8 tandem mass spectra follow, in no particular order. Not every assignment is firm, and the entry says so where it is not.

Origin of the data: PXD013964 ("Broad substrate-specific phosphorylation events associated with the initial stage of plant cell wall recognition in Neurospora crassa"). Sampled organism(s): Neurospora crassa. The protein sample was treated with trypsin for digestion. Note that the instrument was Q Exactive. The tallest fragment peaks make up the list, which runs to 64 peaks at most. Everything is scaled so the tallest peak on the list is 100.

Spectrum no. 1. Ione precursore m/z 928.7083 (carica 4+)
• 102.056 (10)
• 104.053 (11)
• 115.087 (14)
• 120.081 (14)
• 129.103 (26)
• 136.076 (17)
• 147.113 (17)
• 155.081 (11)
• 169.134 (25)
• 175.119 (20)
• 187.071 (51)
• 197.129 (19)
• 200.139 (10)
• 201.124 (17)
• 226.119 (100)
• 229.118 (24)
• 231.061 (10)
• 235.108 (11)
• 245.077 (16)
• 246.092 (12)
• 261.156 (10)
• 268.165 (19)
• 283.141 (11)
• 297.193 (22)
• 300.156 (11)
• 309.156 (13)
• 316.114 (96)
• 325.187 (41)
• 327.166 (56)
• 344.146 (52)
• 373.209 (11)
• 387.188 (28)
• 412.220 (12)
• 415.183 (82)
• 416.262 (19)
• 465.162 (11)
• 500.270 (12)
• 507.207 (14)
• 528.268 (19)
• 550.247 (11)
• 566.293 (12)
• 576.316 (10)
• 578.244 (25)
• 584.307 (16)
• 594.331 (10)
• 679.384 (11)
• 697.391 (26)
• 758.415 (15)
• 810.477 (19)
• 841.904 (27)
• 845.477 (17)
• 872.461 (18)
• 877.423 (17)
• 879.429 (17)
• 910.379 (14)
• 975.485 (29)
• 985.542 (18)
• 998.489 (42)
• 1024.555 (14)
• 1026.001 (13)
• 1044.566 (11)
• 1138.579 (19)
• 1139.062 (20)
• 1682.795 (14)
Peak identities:
| m/z | ion |
|---|---|
| 102.056 | immonium E |
| 129.103 | y1-H2O |
| 147.113 | y1 |
| 187.071 | b2 |
| 226.119 | int PGA |
| 261.156 | y2 |
| 268.165 | int IPG |
| 309.156 | int PQT-H2O |
| 316.114 | b3 |
| 325.187 | int PGAV |
| 327.166 | int PQT |
| 344.146 | int DEV |
| 373.209 | int STAL |
| 387.188 | a4 |
| 412.220 | int PGAVS |
| 415.183 | b4 |
| 500.270 | a5 |
| 528.268 | b5 |
| 841.904 | y16-H3PO4++ |
| 877.423 | y17-H3PO4++ |
| 975.485 | y19-H3PO4++ |
| 1024.555 | y10-H3PO4 |
| 1026.001 | y20-H3PO4++ |
| 1682.795 | y16-H3PO4 |
Best match: ADEVIPGAVSTALLPQTPVAPESESEPSRPAT[+79.9663]ATNK selected as M+1 [speculative]; else ADEVIPGAVSTALLPQTPVAPESESEPS[+79.9663]RPATATNK selected as M+1 [speculative]; else ADEVIPGAVSTALLPQTPVAPESESEPSRPATAT[+79.9663]NK selected as M+1 [speculative]; else ADEVIPGAVSTALLPQTPVAPESES[+79.9663]EPSRPATATNK selected as M+1 [speculative]
The site of the modification is ambiguous.

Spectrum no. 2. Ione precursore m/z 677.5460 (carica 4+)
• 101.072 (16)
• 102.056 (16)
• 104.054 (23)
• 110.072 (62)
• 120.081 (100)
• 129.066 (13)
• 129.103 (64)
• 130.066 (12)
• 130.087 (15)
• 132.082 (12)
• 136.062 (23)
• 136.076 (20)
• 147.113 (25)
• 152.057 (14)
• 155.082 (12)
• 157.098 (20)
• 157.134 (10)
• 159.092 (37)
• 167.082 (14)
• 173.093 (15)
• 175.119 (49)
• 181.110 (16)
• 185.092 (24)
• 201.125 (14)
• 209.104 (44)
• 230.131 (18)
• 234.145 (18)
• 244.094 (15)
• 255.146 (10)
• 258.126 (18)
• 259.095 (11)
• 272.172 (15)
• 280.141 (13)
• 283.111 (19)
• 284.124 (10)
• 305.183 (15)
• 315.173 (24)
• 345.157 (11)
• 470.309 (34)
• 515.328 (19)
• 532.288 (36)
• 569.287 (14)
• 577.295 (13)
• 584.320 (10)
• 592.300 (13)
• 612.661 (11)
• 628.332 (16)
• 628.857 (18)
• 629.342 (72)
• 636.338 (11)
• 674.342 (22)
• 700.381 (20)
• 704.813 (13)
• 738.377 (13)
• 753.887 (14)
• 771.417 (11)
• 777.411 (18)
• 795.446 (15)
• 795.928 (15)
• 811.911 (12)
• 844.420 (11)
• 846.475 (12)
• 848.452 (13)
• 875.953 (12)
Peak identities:
| m/z | ion |
|---|---|
| 101.072 | immonium Q |
| 104.054 | immonium M |
| 110.072 | immonium H |
| 120.081 | immonium F |
| 136.076 | immonium Y |
| 175.119 | y1 |
| 255.146 | y2-NH3 |
| 272.172 | y2 |
| 315.173 | y5++ |
| 532.288 | y4 |
| 629.342 | y5 |
| 700.381 | y6 |
| 704.813 | b13-H3PO4++ |
| 771.417 | y7 |
Best match: FSSASHNQHPM[+15.9949]VS[+79.9663]PSNMAAPPYPR selected as M+1 [speculative]; else FSSASHNQHPMVS[+79.9663]PSNM[+15.9949]AAPPYPR selected as M+1 [speculative]; else FS[+79.9663]SASHNQHPM[+15.9949]VSPSNMAAPPYPR selected as M+1 [speculative]; else FSS[+79.9663]ASHNQHPM[+15.9949]VSPSNMAAPPYPR selected as M+1 [speculative]
The site of the modification is ambiguous.

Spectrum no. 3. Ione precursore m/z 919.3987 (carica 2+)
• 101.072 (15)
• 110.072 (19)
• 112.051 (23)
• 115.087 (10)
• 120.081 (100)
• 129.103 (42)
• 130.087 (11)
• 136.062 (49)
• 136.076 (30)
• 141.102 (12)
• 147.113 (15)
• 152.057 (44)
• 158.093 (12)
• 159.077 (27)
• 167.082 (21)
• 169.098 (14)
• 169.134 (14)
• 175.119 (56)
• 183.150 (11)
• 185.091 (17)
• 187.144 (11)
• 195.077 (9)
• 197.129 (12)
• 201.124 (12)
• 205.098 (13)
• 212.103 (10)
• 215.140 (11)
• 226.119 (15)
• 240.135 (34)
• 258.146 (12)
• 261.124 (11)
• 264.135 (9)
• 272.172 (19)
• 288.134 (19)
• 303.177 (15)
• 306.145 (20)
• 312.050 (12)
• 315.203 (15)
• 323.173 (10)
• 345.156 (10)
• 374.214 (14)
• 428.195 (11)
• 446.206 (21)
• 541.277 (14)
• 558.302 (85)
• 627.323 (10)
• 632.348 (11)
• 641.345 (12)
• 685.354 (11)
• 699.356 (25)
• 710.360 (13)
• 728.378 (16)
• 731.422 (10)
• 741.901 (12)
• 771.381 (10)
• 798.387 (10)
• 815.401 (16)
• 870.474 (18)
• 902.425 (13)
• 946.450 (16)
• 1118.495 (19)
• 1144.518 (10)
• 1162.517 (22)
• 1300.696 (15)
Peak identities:
| m/z | ion |
|---|---|
| 101.072 | immonium Q |
| 120.081 | immonium F |
| 158.093 | y1-NH3 |
| 159.077 | b2 |
| 175.119 | y1 |
| 288.134 | b3-H2O |
| 303.177 | y2 |
| 306.145 | b3 |
| 345.156 | b4-H2O |
| 374.214 | y3 |
| 446.206 | b5-H2O |
| 541.277 | y5-NH3 |
| 558.302 | y5 |
| 627.323 | y6-H3PO4 |
| 728.378 | y7-H3PO4 |
| 815.401 | y8-H3PO4 |
| 946.450 | y9-H3PO4 |
| 1162.517 | y11-H3PO4 |
Best match: TGFGTLSEMSTS[+79.9663]PSAQR selected as M+1 [good]
Elemental formula: C72H118N21O31PS
Calculated monoisotopic mass: 1835.7761 Da
Cleavages seen: 6 of 16
Order not fixed by the main ion series: T1-G2, G4-S12, P13-S14

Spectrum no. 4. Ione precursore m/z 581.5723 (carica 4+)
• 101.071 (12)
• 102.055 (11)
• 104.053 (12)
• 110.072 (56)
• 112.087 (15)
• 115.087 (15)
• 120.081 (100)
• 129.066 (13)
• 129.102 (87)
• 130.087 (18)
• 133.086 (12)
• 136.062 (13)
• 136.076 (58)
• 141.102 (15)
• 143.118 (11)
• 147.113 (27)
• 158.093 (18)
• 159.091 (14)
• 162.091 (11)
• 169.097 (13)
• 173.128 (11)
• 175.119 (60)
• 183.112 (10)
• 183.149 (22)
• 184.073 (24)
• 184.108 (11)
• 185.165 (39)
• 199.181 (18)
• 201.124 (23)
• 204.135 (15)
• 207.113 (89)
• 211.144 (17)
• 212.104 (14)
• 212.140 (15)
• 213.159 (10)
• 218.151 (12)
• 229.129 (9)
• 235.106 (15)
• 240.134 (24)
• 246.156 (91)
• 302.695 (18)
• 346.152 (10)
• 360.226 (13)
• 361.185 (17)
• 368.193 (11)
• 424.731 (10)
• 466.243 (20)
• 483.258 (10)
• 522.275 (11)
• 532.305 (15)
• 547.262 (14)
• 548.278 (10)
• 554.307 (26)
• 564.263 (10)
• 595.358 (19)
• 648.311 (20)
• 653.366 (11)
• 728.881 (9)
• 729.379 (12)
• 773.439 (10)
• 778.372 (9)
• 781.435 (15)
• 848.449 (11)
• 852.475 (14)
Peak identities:
| m/z | ion |
|---|---|
| 110.072 | immonium H |
| 129.102 | y1-H2O |
| 130.087 | y1-NH3 |
| 147.113 | y1 |
| 185.165 | a2 |
| 204.135 | y2 |
| 213.159 | b2 |
| 360.226 | y4 |
| 554.307 | y6 |
| 653.366 | y7 |
| 773.439 | y18++ |
| 781.435 | y9 |
| 852.475 | y10 |
Best match: IVT[+79.9663]GVAGVPLKGGAAVAGAVGHGVGK selected as M+1 [good]
Elemental formula: C100H173N30O31P
Calculated monoisotopic mass: 2321.2621 Da
Cleavages seen: 9 of 25
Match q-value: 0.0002
Order not fixed by the main ion series: I1-V2, T3-V8, P9-V16, G18-A19, G21-H22, G23-V24

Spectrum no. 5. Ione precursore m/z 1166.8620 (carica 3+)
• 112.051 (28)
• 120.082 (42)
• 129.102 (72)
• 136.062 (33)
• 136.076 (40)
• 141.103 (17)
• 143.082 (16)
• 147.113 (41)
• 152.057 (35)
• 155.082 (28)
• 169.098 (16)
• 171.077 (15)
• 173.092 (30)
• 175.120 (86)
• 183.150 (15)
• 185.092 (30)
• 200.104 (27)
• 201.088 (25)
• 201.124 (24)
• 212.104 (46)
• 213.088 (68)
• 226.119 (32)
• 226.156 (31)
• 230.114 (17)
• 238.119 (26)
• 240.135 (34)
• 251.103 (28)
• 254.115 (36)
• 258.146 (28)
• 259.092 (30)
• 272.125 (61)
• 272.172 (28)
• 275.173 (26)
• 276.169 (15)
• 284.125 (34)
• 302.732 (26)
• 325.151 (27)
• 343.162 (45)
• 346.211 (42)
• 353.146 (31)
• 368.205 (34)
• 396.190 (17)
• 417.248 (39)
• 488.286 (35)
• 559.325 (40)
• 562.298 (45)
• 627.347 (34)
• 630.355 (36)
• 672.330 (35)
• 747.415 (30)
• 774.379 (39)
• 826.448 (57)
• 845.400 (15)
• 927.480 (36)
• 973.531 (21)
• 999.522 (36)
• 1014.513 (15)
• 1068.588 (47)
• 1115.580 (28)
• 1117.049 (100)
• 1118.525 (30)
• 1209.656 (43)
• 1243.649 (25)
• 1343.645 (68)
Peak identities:
| m/z | ion |
|---|---|
| 129.102 | y1-H2O |
| 147.113 | y1 |
| 258.146 | y2-NH3 |
| 275.173 | y2 |
| 284.125 | int APD |
| 346.211 | y3 |
| 417.248 | y4 |
| 488.286 | y5 |
| 559.325 | y6 |
| 627.347 | b5 |
| 630.355 | y7 |
| 672.330 | y14++ |
| 826.448 | b7 |
| 927.480 | b8 |
| 973.531 | y10 |
| 1014.513 | b9 |
| 1115.580 | b10 |
| 1243.649 | b11 |
| 1343.645 | y14 |
Best match: RLELDAQTSTQES[+79.9663]ADEDLAPDASSQQAAAAAQK selected as M+2 [fair]; else RLELDAQTSTQESADEDLAPDASS[+79.9663]QQAAAAAQK selected as M+2 [speculative]; else RLELDAQTSTQESADEDLAPDAS[+79.9663]SQQAAAAAQK selected as M+2 [speculative]
The site of the modification is ambiguous.

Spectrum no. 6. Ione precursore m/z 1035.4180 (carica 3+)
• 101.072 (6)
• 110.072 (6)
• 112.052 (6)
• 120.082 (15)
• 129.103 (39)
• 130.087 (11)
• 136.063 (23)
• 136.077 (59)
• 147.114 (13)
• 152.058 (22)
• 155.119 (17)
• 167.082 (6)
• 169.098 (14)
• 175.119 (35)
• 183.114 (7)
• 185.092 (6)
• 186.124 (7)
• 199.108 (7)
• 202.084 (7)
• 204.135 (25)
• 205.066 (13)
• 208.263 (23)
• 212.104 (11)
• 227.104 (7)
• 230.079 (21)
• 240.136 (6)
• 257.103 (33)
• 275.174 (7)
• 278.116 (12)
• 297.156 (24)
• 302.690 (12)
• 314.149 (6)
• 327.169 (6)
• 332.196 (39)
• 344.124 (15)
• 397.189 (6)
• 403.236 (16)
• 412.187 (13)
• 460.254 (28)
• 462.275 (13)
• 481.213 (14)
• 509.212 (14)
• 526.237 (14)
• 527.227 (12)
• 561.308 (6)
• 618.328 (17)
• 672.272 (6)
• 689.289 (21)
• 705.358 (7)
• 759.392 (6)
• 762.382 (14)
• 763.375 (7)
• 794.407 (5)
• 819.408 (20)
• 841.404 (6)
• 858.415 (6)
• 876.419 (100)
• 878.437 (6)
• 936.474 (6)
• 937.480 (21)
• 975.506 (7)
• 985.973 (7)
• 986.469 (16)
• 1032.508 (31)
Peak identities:
| m/z | ion |
|---|---|
| 129.103 | y1-H2O |
| 130.087 | y1-NH3 |
| 136.077 | immonium Y |
| 147.114 | y1 |
| 183.114 | b2-H3PO4 |
| 186.124 | y2-H2O |
| 202.084 | int NS |
| 204.135 | y2 |
| 205.066 | int M[+15.9949]G |
| 230.079 | int ND |
| 275.174 | y3 |
| 278.116 | int NY |
| 297.156 | b3-H3PO4 |
| 332.196 | y4 |
| 344.124 | int NDN |
| 403.236 | y5 |
| 412.187 | b4-H3PO4 |
| 460.254 | y6 |
| 526.237 | b5-H3PO4 |
| 561.308 | y7 |
| 618.328 | y8 |
| 689.289 | b6-H3PO4 |
| 705.358 | y9 |
| 762.382 | y10 |
| 819.408 | y11 |
| 858.415 | y12-H2O |
| 876.419 | y12 |
| 975.506 | y13 |
| 1032.508 | y14 |
Best match: S[+79.9663]INDNYSYNSSSAYDYM[+15.9949]GVGGGSGTGAGAGK selected as M+1 [good]
Elemental formula: C125H184N35O54PS
Calculated monoisotopic mass: 3102.2186 Da
Cleavages seen: 14 of 30
Order not fixed by the main ion series: S1-M17

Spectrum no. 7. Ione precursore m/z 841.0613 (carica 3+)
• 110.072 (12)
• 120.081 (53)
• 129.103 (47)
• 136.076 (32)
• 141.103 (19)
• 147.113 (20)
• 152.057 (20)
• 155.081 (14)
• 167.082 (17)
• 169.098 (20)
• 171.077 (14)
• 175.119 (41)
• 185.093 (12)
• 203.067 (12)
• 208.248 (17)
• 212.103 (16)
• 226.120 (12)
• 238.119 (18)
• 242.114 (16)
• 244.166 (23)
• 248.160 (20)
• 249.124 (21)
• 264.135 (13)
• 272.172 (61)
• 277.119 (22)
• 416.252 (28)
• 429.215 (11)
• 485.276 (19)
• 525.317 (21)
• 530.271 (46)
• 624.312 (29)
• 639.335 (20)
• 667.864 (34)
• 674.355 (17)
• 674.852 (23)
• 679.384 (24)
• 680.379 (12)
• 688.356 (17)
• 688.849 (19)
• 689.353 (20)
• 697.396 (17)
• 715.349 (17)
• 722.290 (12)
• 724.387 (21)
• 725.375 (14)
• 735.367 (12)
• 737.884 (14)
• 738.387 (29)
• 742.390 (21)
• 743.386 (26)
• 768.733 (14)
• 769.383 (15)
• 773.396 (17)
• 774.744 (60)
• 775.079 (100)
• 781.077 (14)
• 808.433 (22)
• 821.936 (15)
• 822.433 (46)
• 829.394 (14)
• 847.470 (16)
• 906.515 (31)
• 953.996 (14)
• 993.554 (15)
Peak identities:
| m/z | ion |
|---|---|
| 120.081 | immonium F |
| 171.077 | b2-H2O |
| 175.119 | y1 |
| 242.114 | b3-H2O |
| 272.172 | y2 |
| 429.215 | int PPFS |
| 525.317 | y5 |
| 667.864 | y13++ |
| 906.515 | y9 |
| 993.554 | y10 |
Best match: TSAATMSSNPGT[+79.9663]PPFSPGLNPGVPR selected as M+1 [speculative]; else TS[+79.9663]AATMSSNPGTPPFSPGLNPGVPR selected as M+1 [speculative]; else T[+79.9663]SAATMSSNPGTPPFSPGLNPGVPR selected as M+1 [speculative]; else TSAAT[+79.9663]MSSNPGTPPFSPGLNPGVPR selected as M+1 [speculative]
The site of the modification is ambiguous.

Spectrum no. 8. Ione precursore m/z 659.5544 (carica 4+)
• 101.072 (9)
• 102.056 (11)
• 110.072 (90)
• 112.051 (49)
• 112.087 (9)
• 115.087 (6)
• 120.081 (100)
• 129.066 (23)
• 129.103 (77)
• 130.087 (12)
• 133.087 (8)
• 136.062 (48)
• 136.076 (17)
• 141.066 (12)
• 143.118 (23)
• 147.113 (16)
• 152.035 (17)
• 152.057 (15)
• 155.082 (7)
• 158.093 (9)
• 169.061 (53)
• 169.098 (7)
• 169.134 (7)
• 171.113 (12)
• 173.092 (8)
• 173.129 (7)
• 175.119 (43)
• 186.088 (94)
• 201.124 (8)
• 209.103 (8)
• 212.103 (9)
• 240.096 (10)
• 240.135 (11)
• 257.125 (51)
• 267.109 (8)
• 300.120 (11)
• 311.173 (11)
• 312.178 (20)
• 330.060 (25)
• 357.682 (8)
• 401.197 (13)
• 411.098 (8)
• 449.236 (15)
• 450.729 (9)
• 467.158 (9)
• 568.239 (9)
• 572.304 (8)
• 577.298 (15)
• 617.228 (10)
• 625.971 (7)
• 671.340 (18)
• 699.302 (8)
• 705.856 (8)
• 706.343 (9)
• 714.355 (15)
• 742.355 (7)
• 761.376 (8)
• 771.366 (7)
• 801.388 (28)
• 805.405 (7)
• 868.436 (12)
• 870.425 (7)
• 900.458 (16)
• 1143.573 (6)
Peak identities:
| m/z | ion |
|---|---|
| 101.072 | immonium Q |
| 102.056 | immonium E |
| 110.072 | immonium H |
| 112.087 | immonium R-NH3 |
| 120.081 | immonium F |
| 143.118 | int AV-CO |
| 158.093 | a2 |
| 169.061 | b2-NH3 |
| 171.113 | int AV |
| 175.119 | y1 |
| 186.088 | b2 |
| 209.103 | int AH |
| 240.096 | b3-NH3 |
| 257.125 | b3 |
| 267.109 | int HE |
| 312.178 | y2 |
| 357.682 | y5++ |
| 401.197 | y6++ |
| 449.236 | y3 |
| 450.729 | y7++ |
| 577.298 | y4 |
| 671.340 | y12++ |
| 705.856 | y13-H3PO4++ |
| 714.355 | y5 |
| 801.388 | y6 |
| 805.405 | y15-H3PO4++ |
| 868.436 | b18-H3PO4++ |
| 900.458 | y7 |
| 1143.573 | y10 |
Best match: GQAVFSAHEAQS[+79.9663]PTGSVVSHQHHR selected as M+1 [good]
Elemental formula: C108H165N38O38P
Calculated monoisotopic mass: 2633.1885 Da
Cleavages seen: 11 of 23
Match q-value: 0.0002
Order not fixed by the main ion series: G1-Q2, V4-S12, P13-T14, G15-V17